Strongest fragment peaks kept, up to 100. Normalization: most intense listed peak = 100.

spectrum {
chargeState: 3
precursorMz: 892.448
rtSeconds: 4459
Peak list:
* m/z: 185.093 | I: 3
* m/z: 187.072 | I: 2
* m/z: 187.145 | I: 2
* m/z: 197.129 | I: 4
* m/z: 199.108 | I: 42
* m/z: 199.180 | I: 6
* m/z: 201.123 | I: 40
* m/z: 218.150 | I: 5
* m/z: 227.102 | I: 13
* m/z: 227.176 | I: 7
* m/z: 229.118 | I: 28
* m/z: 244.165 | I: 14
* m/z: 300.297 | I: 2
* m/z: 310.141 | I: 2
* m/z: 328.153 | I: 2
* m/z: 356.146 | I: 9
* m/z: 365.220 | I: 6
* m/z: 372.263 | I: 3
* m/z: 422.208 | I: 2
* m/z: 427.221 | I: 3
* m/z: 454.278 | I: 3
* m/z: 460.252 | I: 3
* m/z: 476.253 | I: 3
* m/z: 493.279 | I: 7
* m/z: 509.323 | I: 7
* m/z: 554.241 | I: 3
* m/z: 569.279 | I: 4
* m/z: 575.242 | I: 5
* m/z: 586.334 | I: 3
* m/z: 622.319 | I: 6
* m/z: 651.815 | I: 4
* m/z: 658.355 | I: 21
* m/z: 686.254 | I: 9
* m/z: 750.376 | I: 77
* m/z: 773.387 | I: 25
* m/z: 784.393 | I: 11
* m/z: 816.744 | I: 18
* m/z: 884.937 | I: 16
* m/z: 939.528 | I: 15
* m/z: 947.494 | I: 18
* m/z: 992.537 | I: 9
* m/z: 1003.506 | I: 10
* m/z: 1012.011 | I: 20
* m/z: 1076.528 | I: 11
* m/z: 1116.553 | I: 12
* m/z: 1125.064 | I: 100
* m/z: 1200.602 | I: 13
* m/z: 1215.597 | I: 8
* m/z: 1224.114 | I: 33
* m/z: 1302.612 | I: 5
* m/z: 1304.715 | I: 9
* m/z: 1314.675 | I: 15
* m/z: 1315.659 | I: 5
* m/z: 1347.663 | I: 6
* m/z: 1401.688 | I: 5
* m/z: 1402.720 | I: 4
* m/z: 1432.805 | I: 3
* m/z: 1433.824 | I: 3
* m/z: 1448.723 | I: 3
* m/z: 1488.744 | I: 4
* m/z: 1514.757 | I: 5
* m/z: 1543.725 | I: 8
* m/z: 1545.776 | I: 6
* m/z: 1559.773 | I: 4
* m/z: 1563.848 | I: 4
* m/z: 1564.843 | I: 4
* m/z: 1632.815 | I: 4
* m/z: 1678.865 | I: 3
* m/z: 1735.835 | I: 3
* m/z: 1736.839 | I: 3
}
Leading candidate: VEPTPEESQDMKALQKELEQFAK (prob. 0.99)
Modifications: none | Elemental formula: C116H187N29O41S | Bond coverage: 14 of 22 | Source protein: POU domain, class 5, transcription factor 1 (Pou5f1, P20263) | Taxon: Mus musculus | Observed mass: 2674.322 Da | Stretches of unproven order: V1-E2, P3-T4, S8-Q9, A13-Q15, K16-L18, A22-K23
Peak labels:
mz,ion
218.150,y2
365.220,y3
493.279,y4
622.319,y5
992.537,y8
1304.715,y11
1432.805,y12
1563.848,y13
1678.865,y14
947.494,y16^2
1012.011,y17^2
1076.528,y18^2
1125.064,y19^2
1224.114,y21^2
229.118,b2
427.221,b4
476.253,y4-NH3
1003.506,y17-NH3^2
1116.553,y19-NH3^2
1215.597,y21-NH3^2
201.123,a2
199.108,internal PT
227.102,internal EP
356.146,internal PEE
1564.843,y13 M+1

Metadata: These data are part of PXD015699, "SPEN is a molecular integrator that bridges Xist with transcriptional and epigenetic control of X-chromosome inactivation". The analysed material came from Mus musculus. The sample: material: nuclear extract; extract: GFP-trap immunoprecipitate. Proteins were subjected to digestion with trypsin. Fragmentation by HCD; spectra measured on Q Exactive HF-X.